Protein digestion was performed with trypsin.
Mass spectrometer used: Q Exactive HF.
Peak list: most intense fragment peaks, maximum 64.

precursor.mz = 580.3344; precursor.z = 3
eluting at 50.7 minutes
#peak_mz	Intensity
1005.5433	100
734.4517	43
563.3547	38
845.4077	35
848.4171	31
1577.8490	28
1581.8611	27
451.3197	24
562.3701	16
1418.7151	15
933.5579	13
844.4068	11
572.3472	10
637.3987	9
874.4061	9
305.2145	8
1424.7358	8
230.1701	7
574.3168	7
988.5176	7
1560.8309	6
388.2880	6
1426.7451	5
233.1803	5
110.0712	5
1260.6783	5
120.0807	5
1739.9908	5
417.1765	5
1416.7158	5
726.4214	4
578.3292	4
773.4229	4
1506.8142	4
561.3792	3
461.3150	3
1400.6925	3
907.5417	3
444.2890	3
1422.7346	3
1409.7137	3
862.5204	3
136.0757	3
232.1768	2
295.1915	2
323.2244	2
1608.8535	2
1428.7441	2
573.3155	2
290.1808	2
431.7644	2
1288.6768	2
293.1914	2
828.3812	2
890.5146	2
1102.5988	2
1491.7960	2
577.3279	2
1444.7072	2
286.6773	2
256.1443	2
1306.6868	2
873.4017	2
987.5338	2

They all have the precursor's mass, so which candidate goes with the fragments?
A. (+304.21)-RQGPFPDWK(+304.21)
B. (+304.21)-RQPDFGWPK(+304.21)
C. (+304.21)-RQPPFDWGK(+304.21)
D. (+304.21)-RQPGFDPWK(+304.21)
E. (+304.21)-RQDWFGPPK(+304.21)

(D)
Matched fragment ions of the b and y series: 7 for A, 6 for B, 4 for C, 9 for D and 4 for E.

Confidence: 99%
Annotated peaks: 120.08 [imm F], 286.68 [b2-NH3++], 295.19 [b2++], 305.21 [cleaved tag], 417.18 [internal-PGFD], 451.32 [y1], 461.32 [b1], 561.38 [a2], 572.35 [b2-NH3], 637.40 [y2], 726.42 [b4-NH3], 734.45 [y3], 862.52 [a5], 890.51 [b5], 987.53 [b6-H2O], 988.52 [b6-NH3], 1005.54 [b6], 1102.60 [b7], 1260.68 [y8-H2O], 1288.68 [b8]